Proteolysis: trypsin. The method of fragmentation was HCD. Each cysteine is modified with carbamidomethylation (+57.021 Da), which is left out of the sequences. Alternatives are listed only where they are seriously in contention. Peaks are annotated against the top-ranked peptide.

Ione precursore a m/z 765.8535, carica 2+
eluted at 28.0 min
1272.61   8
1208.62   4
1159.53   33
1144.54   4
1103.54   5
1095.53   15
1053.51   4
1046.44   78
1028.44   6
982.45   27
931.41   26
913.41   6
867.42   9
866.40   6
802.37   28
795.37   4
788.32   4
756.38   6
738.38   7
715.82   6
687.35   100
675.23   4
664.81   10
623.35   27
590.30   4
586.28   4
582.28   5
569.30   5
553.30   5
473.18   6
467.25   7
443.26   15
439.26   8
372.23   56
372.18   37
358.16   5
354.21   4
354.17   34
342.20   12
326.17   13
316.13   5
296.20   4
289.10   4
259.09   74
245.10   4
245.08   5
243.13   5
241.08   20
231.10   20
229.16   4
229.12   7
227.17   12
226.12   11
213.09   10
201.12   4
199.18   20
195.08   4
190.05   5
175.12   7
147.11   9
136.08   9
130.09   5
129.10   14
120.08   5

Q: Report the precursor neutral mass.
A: 1529.692 Da, which is the difference m/z − 1.00728 multiplied by 2.

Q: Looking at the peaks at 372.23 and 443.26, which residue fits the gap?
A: A residue mass of 71.04, that of alanine (A), matches the observed gap of 71.03.

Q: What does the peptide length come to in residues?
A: 13 residues long.

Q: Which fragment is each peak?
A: 687.35 [y6]; 1046.44 [y9]; 259.09 [b2]; 372.23 [y3]; 372.18 [b3]; 354.17 [b3-H2O]; 1159.53 [y10]; 802.37 [y7]; 623.35 [y6-CH4SO]; 982.45 [y9-CH4SO]; 931.41 [y8]; 231.10 [a2]; 199.18 [int. LL-CO]; 241.08 [b2-H2O]; 1095.53 [y10-CH4SO]; 443.26 [y4]; 129.10 [y1-H2O]; 342.20 [int. LLD]; 227.17 [int. LL]; 226.12 [int. PQ]; 213.09 [int. DP]; 147.11 [y1]; 867.42 [y8-CH4SO]; 1272.61 [y11]; 738.38 [y7-CH4SO]; 229.12 [int. LD]; 467.25 [b4-H2O]; 913.41 [y8-H2O]; 1028.44 [y9-H2O]; 473.18 [int. LDED]; 316.13 [int. PM[Oxidation]A]; 243.13 [int. EL]; 582.28 [b5-H2O]; 130.09 [y1-NH3]; 245.08 [int. DE]; 201.12 [int. LD-CO]; 245.10 [int. PM[Oxidation]]; 354.21 [y3-H2O]; 590.30 [y5]; 1208.62 [y11-CH4SO]

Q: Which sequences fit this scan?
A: EELLDEDPM[Oxidation]APQK (99%)